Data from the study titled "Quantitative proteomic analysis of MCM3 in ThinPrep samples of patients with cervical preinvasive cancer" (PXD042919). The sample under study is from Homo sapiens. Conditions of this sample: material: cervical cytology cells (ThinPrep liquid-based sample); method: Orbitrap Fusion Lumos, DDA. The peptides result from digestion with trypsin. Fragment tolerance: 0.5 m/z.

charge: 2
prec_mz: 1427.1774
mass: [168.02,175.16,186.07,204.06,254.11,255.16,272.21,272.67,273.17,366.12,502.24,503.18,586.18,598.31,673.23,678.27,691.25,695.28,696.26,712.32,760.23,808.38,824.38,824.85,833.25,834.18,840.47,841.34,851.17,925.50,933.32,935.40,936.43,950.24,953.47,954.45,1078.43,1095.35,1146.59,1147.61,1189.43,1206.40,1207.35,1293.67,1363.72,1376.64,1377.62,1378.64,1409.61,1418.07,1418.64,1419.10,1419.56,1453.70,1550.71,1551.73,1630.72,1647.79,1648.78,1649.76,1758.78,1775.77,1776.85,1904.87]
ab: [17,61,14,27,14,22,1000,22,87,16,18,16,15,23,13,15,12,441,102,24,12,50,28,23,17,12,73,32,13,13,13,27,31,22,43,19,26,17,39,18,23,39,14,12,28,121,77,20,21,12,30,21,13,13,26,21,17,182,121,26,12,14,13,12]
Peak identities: 175.16 [y1 +R] | 272.21 [y2 +P] | 598.31 [y5 +PND] | 695.28 [y6 +P] | 808.38 [y7 +I] | 936.43 [y8 +K] | 1146.59 [y10 +PL] | 1293.67 [y11 +F] | 1550.71 [y13 +PC[+57.0215]] | 1647.79 [y14 +P] | 824.38 [y14^2] | 691.25 [b6] | 950.24 [b8 +C[+57.0215]V] | 1078.43 [b9 +Q] | 1206.40 [b10 +Q] | 254.11 [y2-H2O] | 255.16 [y2-NH3] | 586.18 [b5-H2O] | 673.23 [b6-H2O] | 833.25 [b7-H2O] | 933.32 [b8-NH3] | 1189.43 [b10-NH3] | 186.07 [a2] | 696.26 [y6 iso1] | 1147.61 [y10 iso1] | 1207.35 [b10 iso1] | 1551.73 [y13 iso1] | 1648.78 [y14 iso1]
Proposed peptide: VNC[+57.0215]ETSC[+57.0215]VQQPPC[+57.0215]FPLKIPPNDPR
Match confidence: secure
PTMs: carbamidomethylation on C3, carbamidomethylation on C7 and carbamidomethylation on C13; Chemical formula: C122H193N35O38S3; Theoretical neutral mass: 2852.3408 Da; Mass error: -0.2 ppm; Cleavages seen: 13 of 23; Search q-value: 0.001; From protein: Myeloperoxidase (MPO, P05164); Protein's organism: Homo sapiens; Peptide ends: one end was not made by the enzyme; Residues whose order the peaks leave open: V1-S6, C7-V8, P12-C13, P15-L16, P20-D22